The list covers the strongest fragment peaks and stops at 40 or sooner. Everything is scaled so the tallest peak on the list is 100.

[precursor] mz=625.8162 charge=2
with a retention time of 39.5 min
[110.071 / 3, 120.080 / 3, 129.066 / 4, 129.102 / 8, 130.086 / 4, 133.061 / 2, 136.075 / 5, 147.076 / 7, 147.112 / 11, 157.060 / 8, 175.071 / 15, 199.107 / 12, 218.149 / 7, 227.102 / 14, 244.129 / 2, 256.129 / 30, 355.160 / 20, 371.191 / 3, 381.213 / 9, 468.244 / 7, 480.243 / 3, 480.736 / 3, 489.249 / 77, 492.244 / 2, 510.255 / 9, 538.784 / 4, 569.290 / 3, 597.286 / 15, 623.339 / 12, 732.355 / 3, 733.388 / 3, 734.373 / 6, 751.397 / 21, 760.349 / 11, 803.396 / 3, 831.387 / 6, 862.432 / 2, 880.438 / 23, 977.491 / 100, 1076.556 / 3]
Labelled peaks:
  147.112 y(1) +K
  218.149 y(2) +A
  381.213 y(3) +Y
  510.255 y(4) +E
  623.339 y(5) +L
  751.397 y(6) +Q
  880.438 y(7) +E
  977.491 y(8) +P
  489.249 y(8)++
  1076.556 y(9) +V
  538.784 y(9)++
  175.071 b(2) +SS
  371.191 b(4) +VP
  129.102 y(1)-H2O
  130.086 y(1)-NH3
  492.244 y(4)-H2O
  733.388 y(6)-H2O
  734.373 y(6)-NH3
  862.432 y(7)-H2O
  480.243 y(8)-H2O++
  480.736 y(8)-NH3++
  157.060 b(2)-H2O
  256.129 b(3)-H2O
  147.076 a(2)
  199.107 int PE-CO
  227.102 int PE
  355.160 int PEQ
  468.244 int PEQL
  597.286 int PEQLE
  760.349 int PEQLEY
  136.075 immonium Y
Sequence: SSVPEQLEYAK, probability 99%
Modified residues: none
Molecular formula: C55H87N13O20
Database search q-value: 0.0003
Residues whose order the peaks leave open: none

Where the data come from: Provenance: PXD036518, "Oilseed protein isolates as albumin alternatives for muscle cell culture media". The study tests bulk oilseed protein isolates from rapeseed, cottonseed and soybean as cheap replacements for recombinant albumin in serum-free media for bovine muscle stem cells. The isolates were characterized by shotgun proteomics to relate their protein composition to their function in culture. Conditions of this sample: organism: Brassica napus; material: rapeseed protein isolate; extract: alkaline extraction, acid precipitation, soluble at pH 7.2, ultrafiltration 3 kDa. The protease here was trypsin. Fragmentation was carried out by HCD, with Orbitrap Exploris 480 as the instrument.